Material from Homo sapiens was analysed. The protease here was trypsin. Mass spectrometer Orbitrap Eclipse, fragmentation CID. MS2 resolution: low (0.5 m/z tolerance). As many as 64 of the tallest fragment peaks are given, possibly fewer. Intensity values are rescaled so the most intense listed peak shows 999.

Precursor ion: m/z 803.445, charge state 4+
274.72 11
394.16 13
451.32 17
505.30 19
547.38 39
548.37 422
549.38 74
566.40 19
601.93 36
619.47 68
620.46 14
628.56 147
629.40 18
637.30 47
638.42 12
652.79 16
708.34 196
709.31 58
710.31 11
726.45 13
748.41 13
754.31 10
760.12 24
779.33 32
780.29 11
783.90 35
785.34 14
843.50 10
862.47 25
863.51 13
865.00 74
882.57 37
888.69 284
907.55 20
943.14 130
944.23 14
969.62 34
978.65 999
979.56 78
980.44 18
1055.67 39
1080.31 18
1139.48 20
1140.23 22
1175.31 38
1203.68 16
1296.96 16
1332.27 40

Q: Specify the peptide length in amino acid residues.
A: The peptide is 24 residues long.

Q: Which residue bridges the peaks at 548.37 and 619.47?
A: Observed difference: 71.10. Matching residue: alanine (A). Residue mass: 71.04.

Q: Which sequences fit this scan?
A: [TMTpro]-AEPPK[TMTpro]APEQEQAAPGPAAGGEAPK[TMTpro]
Match confidence: firm, 99%
Other possibilities: none in contention

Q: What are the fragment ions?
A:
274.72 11 ?
394.16 13 ?
451.32 17 ?
505.30 19 ?
547.38 39 ?
548.37 422 y2
549.38 74 y2 iso1
566.40 19 ?
601.93 36 b6 2+
619.47 68 y3
620.46 14 y3 iso1
628.56 147 y11 2+
629.40 18 ?
637.30 47 ?
638.42 12 ?
652.79 16 ?
708.34 196 ?
709.31 58 ?
710.31 11 ?
726.45 13 ?
748.41 13 ?
754.31 10 ?
760.12 24 ?
779.33 32 ?
780.29 11 ?
783.90 35 ?
785.34 14 ?
843.50 10 ?
862.47 25 y6
863.51 13 y6 iso1
865.00 74 ?
882.57 37 ?
888.69 284 ?
907.55 20 ?
943.14 130 b12 2+
944.23 14 ?
969.62 34 b13-H2O 2+
978.65 999 b13 2+
979.56 78 ?
980.44 18 ?
1055.67 39 b15 2+
1080.31 18 ?
1139.48 20 ?
1140.23 22 ?
1175.31 38 b18 2+
1203.68 16 ?
1296.96 16 ?
1332.27 40 b22 2+

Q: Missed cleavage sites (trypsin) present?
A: 1 missed: after K5.

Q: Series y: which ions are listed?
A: y2, y3, y6 and y11.

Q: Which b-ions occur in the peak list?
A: b6, b12, b13, b15, b18 and b22.